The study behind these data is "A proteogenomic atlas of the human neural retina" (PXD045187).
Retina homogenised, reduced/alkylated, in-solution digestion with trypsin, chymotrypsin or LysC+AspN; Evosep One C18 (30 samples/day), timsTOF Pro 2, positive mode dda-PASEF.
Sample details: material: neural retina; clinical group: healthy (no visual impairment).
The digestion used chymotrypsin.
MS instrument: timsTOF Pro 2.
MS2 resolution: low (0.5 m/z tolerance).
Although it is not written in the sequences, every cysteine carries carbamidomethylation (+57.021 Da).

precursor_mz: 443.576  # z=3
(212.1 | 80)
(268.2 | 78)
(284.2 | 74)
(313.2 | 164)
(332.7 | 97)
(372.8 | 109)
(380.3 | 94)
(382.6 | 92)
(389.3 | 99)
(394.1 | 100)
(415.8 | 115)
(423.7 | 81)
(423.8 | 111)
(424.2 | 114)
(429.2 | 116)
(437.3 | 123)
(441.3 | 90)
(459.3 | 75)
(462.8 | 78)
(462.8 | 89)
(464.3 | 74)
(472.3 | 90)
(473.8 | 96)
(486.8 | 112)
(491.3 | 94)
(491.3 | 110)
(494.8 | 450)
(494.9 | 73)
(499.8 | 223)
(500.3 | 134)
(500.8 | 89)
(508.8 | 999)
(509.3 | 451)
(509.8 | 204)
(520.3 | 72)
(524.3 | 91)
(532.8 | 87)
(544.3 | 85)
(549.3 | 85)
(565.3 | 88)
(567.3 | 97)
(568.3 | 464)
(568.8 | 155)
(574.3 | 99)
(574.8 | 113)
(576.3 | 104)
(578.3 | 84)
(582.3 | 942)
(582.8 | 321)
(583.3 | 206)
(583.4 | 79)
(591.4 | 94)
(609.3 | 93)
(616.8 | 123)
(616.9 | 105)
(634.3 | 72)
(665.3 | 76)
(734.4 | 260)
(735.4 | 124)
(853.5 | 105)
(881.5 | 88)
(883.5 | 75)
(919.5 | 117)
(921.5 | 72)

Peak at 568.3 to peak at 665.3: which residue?
The interval measures 97.0 and matches proline (P), residue mass 97.1.

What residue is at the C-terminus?
Phenylalanine, symbol F.

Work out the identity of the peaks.
313.2: y2 +FF, 568.3: y5 +PSA, 665.3: y6 +P, 212.1: b2 +PN, 380.3: b4 +AP, 332.7: b6^2 +KR, 508.8: b10^2, 582.3: b11^2 +F, 491.3: b5-17, 464.3: b9-18^2

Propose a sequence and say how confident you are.
1. PNAPKRPPSAFF (0.99)

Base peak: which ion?
The peak at m/z 508.8 is the ion b10^2, which here means the first 10 residues (PNAPKRPPSA), charge 2+.

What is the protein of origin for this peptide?
High mobility group protein B1 (HMGB1, P09429), residues 92 to 103 (shared; other genes: 2).